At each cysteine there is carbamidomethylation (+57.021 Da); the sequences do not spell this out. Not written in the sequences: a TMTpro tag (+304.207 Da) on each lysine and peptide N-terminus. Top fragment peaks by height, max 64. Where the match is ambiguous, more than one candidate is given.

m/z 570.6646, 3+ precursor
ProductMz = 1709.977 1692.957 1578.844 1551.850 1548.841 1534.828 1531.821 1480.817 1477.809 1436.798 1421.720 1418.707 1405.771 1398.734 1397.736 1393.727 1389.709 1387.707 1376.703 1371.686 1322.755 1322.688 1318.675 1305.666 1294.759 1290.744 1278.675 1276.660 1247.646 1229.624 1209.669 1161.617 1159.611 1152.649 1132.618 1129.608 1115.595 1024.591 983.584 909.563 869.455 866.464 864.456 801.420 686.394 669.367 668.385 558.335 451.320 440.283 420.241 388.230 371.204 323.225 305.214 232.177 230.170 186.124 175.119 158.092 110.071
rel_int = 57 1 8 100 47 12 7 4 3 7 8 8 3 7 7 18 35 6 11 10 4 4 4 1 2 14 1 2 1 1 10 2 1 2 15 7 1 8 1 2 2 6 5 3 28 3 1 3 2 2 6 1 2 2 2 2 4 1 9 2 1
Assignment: DGKDQGINVR
ID confidence: confident
Monoisotopic mass: 1708.9717 Da
Precursor error: +0.1 ppm
Bonds covered: 8 of 9
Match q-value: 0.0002
From protein: Epsin-2 (Epn2, Q9Z1Z3)
Measured neutral mass: 1708.972 Da
Order taken from the database: G2-K3
Ions assigned:
y1-NH3: 158.092
y1: 175.119
whole tag: 305.214
y3-NH3: 371.204
y3: 388.230
b1: 420.241
y5: 558.335
y6-NH3: 669.367
y6: 686.394
y7: 801.420
b3: 909.563
b4: 1024.591
b5: 1152.649
b6: 1209.669
y9: 1290.744
a7: 1294.759
b7: 1322.755
b8: 1436.798
parent: 1709.977

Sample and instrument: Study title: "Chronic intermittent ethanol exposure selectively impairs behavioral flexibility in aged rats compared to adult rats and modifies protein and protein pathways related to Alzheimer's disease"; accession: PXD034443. Taxon: Rattus norvegicus. Sample details: material: hippocampus; time: aged (70 weeks old at start); tmt mix: ethanol gavage and water gavage rats; fraction: 23. Enzymatic digestion was performed using trypsin. Instrument of acquisition: Q Exactive HF.